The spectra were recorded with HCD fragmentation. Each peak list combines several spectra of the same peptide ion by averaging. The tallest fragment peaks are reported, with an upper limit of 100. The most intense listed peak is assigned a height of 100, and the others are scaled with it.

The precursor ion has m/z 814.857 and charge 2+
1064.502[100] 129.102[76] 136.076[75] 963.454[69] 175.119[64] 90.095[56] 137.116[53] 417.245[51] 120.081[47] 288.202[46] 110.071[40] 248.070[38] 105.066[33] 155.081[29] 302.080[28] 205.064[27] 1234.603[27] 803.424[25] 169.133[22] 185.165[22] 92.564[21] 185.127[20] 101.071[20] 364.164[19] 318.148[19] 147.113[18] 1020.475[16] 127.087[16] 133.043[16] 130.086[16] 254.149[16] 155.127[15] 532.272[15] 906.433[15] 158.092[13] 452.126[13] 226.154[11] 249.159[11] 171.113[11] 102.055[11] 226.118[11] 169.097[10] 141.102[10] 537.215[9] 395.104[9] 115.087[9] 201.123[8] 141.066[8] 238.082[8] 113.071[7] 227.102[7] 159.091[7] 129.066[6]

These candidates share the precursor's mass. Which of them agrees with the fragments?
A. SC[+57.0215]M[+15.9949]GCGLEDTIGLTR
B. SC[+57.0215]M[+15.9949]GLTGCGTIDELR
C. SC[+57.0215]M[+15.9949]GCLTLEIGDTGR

B

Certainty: 0.99
Peak assignments: 102.055 is imm(E), 133.043 is imm(C(cam)), 158.092 is y1-NH3, 175.119 is y1, 248.070 is b2, 288.202 is y2, 318.148 is int M[+15.9949]GL, 395.104 is b3, 417.245 is y3, 452.126 is b4, 532.272 is y4, 803.424 is y7, 906.433 is y8, 963.454 is y9, 1064.502 is y10, 1234.603 is y12